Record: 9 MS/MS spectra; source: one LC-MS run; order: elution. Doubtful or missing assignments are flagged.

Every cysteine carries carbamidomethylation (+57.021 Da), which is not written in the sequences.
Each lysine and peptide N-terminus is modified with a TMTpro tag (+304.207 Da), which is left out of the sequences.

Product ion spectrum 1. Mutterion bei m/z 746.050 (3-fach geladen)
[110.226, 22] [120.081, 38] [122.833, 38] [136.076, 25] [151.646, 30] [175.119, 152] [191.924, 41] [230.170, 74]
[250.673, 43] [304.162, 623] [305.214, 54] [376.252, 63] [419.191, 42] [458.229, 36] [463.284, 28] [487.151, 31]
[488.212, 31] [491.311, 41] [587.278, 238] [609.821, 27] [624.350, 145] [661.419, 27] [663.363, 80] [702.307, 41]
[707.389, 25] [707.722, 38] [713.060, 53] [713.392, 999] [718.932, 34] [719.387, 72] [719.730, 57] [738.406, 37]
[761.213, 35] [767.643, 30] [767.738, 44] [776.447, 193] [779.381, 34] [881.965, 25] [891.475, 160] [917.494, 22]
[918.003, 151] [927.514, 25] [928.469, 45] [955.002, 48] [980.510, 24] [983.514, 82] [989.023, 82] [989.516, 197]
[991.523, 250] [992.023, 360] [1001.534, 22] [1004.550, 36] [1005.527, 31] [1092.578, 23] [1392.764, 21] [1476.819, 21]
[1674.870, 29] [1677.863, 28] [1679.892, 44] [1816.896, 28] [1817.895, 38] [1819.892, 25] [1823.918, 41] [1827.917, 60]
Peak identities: 713.392 (precursor-H3PO4³⁺); 304.162 (y2); 587.278 (y5-H3PO4); 776.447 (b5); 891.475 (b6); 175.119 (y1); 918.003 (b12-H3PO4²⁺); 624.350 (y8-H3PO4²⁺); 663.363 (b4); 376.252 (b1); 305.214 (intact tag); 419.191 (y3); 702.307 (y6-H3PO4); 738.406 (y10-H3PO4²⁺); 1004.550 (b7); 718.932 (b8²⁺); 488.212 (y4-H3PO4); 463.284 (b2); 661.419 (int DIK); 881.965 (y13-H3PO4²⁺)
Hits:
1) ASAELDIKDVS(ph)DER (99%)
Mods: phosphorylation on S11; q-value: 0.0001

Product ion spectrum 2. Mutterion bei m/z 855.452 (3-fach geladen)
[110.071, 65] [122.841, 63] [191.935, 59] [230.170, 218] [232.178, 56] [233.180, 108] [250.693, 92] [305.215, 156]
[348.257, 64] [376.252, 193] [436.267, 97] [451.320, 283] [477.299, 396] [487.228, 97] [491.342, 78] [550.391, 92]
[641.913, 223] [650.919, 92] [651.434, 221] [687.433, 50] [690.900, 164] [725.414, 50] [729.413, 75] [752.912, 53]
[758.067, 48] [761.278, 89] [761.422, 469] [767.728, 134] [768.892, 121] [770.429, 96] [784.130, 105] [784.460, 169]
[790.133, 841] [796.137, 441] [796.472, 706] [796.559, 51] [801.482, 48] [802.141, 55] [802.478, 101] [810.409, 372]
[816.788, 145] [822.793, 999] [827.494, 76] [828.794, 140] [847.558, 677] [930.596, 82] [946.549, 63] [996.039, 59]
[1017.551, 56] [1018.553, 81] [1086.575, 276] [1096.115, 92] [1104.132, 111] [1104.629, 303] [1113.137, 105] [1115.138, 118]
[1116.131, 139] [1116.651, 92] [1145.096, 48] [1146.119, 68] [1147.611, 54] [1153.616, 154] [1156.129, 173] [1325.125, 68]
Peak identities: 822.793 (precursor-H3PO4³⁺); 847.558 (y5); 477.299 (b2); 810.409 (b12-H3PO4²⁺); 451.320 (y1); 1086.575 (b8-H3PO4); 641.913 (y9-H3PO4²⁺); 651.434 (y3); 376.252 (b1); 784.460 (b5-NH3); 690.900 (y9²⁺); 305.215 (intact tag); 768.892 (b11²⁺); 550.391 (y2); 930.596 (y6-H3PO4); 348.257 (a1); 1017.551 (b7); 687.433 (b4); 725.414 (y10-H3PO4²⁺); 801.482 (b5)
Hits:
1) ATPLNSES(ph)PVRT(ph)PVTVK (98%)
Mods: phosphorylation on S8 and phosphorylation on T12; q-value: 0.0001

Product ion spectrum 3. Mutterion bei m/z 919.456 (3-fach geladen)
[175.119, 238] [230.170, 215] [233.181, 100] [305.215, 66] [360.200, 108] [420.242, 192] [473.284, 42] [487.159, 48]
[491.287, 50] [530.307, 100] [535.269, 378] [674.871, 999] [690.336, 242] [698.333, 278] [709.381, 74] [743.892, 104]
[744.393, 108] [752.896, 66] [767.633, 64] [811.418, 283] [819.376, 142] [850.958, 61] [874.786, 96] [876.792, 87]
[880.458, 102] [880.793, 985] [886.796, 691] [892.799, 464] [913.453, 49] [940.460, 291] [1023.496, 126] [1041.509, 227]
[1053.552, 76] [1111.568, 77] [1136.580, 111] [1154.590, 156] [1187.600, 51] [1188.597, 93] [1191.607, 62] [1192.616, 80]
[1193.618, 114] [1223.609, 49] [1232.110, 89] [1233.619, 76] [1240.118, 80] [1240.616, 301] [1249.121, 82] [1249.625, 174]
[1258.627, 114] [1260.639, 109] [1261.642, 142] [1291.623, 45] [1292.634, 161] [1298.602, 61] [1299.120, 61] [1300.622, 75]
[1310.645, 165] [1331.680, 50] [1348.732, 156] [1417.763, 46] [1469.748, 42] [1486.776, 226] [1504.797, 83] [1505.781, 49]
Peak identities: 674.871 (y9²⁺); 886.796 (precursor-H3PO4³⁺); 535.269 (b2); 940.460 (b5); 811.418 (b4); 698.333 (b3); 690.336 (y6); 175.119 (y1); 1041.509 (b6); 420.242 (b1); 1310.645 (b9-H3PO4); 1154.590 (b7); 1348.732 (y9); 819.376 (y7); 1023.496 (b6-H2O); 1136.580 (b7-H2O); 360.200 (y3); 530.307 (y5); 1504.797 (y11-H3PO4); 709.381 (y10-H3PO4²⁺); 305.215 (intact tag); 752.896 (y11-H3PO4²⁺); 1223.609 (b8-H2O); 913.453 (precursor-H2O³⁺); 1417.763 (y10-H3PO4); 1291.623 (b17²⁺); 473.284 (y4)
Hits:
1) DDYLETLSS(ph)PKECGLGQR (98%)
Mods: phosphorylation on S9

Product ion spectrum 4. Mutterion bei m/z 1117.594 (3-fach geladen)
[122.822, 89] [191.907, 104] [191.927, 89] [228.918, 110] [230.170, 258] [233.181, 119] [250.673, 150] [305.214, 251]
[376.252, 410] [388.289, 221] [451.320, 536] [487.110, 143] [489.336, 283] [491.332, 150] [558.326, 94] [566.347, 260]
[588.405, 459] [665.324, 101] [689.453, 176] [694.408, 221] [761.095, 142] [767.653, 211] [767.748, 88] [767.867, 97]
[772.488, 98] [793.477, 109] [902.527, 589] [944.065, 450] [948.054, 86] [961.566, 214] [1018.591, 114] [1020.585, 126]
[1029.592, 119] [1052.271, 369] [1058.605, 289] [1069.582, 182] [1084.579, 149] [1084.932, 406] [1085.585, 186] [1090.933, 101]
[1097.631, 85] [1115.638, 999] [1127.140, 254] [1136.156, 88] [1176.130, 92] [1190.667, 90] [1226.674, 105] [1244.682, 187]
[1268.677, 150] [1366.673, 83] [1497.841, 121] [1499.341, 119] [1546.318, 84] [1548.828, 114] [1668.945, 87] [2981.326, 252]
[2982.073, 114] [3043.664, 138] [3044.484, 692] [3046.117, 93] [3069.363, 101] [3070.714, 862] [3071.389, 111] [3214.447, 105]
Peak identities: 1115.638 (y8); 902.527 (b7-H3PO4); 451.320 (y1); 588.405 (b3); 944.065 (y12²⁺); 376.252 (b1); 1084.932 (precursor-H3PO4³⁺); 489.336 (b2); 566.347 (y2); 1127.140 (y16-H3PO4²⁺); 305.214 (intact tag); 694.408 (y3); 961.566 (y6); 1244.682 (y9); 1069.582 (b15-H3PO4²⁺); 689.453 (b4); 1018.591 (y7); 793.477 (y4); 1226.674 (y9-H2O); 772.488 (int PLKE); 558.326 (y8²⁺); 1176.130 (y16²⁺); 1097.631 (y8-H2O)
Hits:
1) ALVTSGS(ph)PAES(ph)PLKEPGPAVQDK (80%)
2) ALVTS(ph)GSPAES(ph)PLKEPGPAVQDK (20%)

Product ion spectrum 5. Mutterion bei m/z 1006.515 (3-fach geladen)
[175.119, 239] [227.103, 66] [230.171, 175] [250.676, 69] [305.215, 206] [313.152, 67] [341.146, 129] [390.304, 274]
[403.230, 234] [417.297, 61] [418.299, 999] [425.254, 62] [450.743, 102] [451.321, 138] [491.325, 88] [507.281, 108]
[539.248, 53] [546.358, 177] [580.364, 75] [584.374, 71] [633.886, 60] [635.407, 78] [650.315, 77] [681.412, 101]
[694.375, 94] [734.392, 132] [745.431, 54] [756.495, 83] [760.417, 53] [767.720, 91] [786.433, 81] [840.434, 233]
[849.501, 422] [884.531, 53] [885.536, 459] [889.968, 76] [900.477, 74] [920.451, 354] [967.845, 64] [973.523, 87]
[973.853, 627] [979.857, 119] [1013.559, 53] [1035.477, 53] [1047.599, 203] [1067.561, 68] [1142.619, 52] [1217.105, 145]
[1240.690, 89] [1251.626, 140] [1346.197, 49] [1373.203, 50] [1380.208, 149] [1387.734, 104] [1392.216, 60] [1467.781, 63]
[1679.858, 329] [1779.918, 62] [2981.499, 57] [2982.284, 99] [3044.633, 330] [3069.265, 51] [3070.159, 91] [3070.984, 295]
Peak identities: 418.299 (b1); 973.853 (precursor-H3PO4³⁺); 920.451 (y8); 1679.858 (y12); 390.304 (a1); 175.119 (y1); 403.230 (y3); 840.434 (y12²⁺); 305.215 (intact tag); 1251.626 (y20-H3PO4²⁺); 734.392 (y10²⁺); 1240.690 (b9-H3PO4); 786.433 (b5-H3PO4); 889.968 (y13²⁺); 900.477 (b6-H3PO4); 584.374 (b3-H3PO4); 1067.561 (y16²⁺); 1467.781 (y10); 1013.559 (b7-H3PO4); 1035.477 (y9); 760.417 (int PDKD)
Hits:
1) LPS(ph)SDNLQVPDKDLGTMDVER (55%)
2) LPSS(ph)DNLQVPDKDLGTMDVER (45%)

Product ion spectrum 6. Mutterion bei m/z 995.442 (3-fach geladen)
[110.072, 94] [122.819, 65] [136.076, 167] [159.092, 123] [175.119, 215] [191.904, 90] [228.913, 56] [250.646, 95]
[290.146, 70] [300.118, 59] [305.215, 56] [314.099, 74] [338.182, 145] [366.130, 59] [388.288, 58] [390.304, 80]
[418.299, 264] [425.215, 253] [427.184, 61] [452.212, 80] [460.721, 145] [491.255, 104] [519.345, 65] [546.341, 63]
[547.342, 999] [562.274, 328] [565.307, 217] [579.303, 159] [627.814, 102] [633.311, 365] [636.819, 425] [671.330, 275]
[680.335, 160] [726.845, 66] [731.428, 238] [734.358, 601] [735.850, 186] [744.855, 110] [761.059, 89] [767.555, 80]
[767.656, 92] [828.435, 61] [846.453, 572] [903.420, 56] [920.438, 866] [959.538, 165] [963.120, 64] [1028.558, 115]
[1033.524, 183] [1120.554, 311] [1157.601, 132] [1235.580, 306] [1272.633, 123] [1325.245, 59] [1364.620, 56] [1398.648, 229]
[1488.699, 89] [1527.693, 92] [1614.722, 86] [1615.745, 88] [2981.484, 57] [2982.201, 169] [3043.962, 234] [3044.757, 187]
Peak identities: 547.342 (b2); 920.438 (y7); 734.358 (y6); 846.453 (b5); 633.311 (y5); 562.274 (y4); 1120.554 (y9); 1235.580 (y10); 418.299 (b1); 425.215 (y3); 731.428 (b4); 1398.648 (y11); 175.119 (y1); 1033.524 (y8); 136.076 (imm. Y); 959.538 (b6); 338.182 (y2); 460.721 (y7²⁺); 1157.601 (b8-H3PO4); 1272.633 (b9-H3PO4); 159.092 (imm. W); 1028.558 (b7-H3PO4); 110.072 (imm. H); 1527.693 (y12); 1488.699 (b11-H3PO4); 1614.722 (y13); 390.304 (a1); 452.212 (y7-NH3²⁺); 519.345 (a2); 828.435 (b5-H2O); 366.130 (int YDS); 300.118 (int PSD); 903.420 (y7-NH3); 305.215 (intact tag)
Hits:
1) LEPSDLS(ph)EDSEYDSIWTAHSYR (99%)
Mods: phosphorylation on S7; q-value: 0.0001

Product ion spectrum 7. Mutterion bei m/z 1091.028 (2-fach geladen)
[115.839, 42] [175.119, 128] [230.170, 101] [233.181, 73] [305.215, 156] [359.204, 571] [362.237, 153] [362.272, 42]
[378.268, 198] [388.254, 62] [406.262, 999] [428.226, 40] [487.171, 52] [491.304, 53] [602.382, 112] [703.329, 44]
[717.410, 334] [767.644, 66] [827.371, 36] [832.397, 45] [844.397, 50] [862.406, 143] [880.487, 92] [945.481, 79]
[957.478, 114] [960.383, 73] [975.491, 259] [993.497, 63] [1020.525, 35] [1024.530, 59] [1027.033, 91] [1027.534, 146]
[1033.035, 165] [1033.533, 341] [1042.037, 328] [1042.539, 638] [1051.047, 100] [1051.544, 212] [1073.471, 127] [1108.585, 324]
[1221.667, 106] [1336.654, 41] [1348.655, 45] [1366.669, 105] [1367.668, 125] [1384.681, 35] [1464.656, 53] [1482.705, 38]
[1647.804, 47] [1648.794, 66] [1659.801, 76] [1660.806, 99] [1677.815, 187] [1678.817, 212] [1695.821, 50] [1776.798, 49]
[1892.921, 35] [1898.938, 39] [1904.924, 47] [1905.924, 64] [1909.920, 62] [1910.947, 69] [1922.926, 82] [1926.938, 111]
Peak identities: 406.262 (b1); 1042.539 (precursor-H3PO4²⁺ 13C); 359.204 (y3); 717.410 (b4); 1042.037 (precursor-H3PO4²⁺); 1108.585 (b7); 975.491 (y9-H3PO4); 1678.817 (y15-H3PO4 13C); 378.268 (a1); 1677.815 (y15-H3PO4); 305.215 (intact tag); 862.406 (y8-H3PO4); 175.119 (y1); 1073.471 (y9); 1367.668 (y12-H3PO4 13C); 602.382 (b3); 1221.667 (b8); 1366.669 (y12-H3PO4); 960.383 (y8); 703.329 (int PVDYID); 428.226 (y4-H3PO4)
Hits:
1) TPVDYIDLPYSSS(ph)PSR (90%)
Mods: phosphorylation on S13

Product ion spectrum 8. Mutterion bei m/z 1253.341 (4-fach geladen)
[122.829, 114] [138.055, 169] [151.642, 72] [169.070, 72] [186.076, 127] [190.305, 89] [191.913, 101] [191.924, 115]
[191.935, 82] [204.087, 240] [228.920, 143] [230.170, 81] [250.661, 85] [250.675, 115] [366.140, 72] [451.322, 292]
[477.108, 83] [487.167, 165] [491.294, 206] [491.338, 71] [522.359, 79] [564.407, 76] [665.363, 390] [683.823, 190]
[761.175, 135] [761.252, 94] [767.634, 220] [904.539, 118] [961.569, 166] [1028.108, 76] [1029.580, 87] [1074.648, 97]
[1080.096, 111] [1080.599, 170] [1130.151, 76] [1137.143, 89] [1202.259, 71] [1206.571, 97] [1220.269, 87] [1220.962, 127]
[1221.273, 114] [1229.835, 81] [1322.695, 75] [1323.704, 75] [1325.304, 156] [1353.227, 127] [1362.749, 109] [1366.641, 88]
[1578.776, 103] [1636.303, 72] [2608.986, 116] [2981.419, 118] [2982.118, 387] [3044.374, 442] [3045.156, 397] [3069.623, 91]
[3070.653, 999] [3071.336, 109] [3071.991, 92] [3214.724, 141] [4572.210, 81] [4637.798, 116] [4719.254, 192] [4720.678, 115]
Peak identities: 665.363 (b3); 451.322 (y1); 1080.599 (y14²⁺ 13C); 961.569 (y6); 904.539 (y5); 1080.096 (y14²⁺); 1578.776 (b11); 1074.648 (y7); 1366.641 (b9); 1029.580 (y13²⁺); 564.407 (y2); 1322.695 (y19²⁺)
Hits:
1) M(ox)NVPETMNEVLDM(ox)S(ph)DDEGEDAITGDTDKYLGPQDLK (85%)
Mods: oxidation on M1, oxidation on M13 and phosphorylation on S14; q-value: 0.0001

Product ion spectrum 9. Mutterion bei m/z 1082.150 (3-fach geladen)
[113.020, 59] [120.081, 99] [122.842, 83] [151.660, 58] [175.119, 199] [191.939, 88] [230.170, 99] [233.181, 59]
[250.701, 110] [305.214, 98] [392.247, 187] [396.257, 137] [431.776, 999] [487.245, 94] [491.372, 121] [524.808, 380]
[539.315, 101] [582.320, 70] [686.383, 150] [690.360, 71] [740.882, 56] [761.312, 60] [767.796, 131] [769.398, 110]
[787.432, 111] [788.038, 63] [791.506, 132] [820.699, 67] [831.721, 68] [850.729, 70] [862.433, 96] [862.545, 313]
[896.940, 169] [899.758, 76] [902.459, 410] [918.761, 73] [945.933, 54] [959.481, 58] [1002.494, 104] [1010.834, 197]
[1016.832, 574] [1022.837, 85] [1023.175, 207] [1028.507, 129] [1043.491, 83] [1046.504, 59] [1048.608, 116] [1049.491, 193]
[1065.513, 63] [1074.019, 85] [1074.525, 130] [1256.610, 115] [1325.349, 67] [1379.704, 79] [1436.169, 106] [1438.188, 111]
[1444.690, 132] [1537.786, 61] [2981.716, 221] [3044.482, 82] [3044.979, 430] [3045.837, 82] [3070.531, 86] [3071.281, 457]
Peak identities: 431.776 (y5²⁺); 902.459 (b5); 524.808 (y7²⁺); 862.545 (y5); 175.119 (y1); 1049.491 (precursor-H3PO4³⁺); 392.247 (b1); 896.940 (y14-H3PO4²⁺); 686.383 (b3); 396.257 (y4²⁺); 791.506 (y4); 1028.507 (b7-H3PO4); 1048.608 (y7); 1256.610 (b9-H3PO4); 787.432 (b4); 769.398 (y12²⁺); 539.315 (b2); 120.081 (imm. F); 305.214 (intact tag); 862.433 (y13²⁺); 1379.704 (y10); 690.360 (y10²⁺); 582.320 (y8²⁺); 1537.786 (y12); 959.481 (b6); 740.882 (y11²⁺); 945.933 (y14²⁺)
Hits:
1) SFFTDGS(ph)LDS(ph)WGTSEDADAPSKR (99%)
Mods: phosphorylation on S7 and phosphorylation on S10; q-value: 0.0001

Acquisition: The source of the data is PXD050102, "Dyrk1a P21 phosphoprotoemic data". Organism: Mus musculus. Sample details: material: whole brain; time: postnatal day 21; extract: phosphopeptide immunoaffinity enrichment. The sample was digested using trypsin. The measurements used Orbitrap Fusion as the mass spectrometer and HCD for fragmentation.